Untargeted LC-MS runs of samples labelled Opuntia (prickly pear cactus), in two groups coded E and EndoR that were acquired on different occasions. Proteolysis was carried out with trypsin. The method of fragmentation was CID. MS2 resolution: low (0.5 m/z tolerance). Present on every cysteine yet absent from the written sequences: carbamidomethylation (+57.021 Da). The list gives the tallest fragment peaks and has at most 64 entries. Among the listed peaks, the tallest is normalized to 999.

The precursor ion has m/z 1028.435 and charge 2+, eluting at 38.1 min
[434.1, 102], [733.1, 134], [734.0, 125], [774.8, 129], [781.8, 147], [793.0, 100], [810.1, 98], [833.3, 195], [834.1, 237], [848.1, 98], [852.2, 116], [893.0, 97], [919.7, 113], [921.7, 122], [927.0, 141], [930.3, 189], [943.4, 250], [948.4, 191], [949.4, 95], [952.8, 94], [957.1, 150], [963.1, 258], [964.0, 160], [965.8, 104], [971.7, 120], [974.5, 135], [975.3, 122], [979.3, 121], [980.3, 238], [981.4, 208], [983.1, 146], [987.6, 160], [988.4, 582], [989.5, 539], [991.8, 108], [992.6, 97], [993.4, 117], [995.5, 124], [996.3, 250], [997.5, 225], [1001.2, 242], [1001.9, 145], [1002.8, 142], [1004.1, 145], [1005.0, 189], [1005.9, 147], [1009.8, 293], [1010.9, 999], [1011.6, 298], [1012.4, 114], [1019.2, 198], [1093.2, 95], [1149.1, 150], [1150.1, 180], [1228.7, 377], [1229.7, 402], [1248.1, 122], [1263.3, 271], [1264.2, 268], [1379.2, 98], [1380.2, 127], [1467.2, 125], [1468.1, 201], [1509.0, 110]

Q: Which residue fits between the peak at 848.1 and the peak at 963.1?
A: The gap amounts to 115.0; the matching residue is aspartate (D) at residue mass 115.0.

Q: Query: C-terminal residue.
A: Residue: lysine (K).

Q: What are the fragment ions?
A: 434.1 [y(4)+]; 733.1 [y(7)+]; 793.0 [b(8)+]; 848.1 [y(8)+]; 943.4 [y(18)++]; 963.1 [y(9)+]; 1019.2 [precursor-H2O++]; 1093.2 [b(11)+]; 1149.1 [y(11)+]; 1263.3 [y(12)+]; 1264.2 [y(12)+ M+1]; 1380.2 [b(14)+]

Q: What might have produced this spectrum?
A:
1. VASDSEGFNGEDDGELTEGK, 99%

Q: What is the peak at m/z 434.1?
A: The identity of the m/z 434.1 peak is y(4)+: the last 4 residues (TEGK), charge 1+.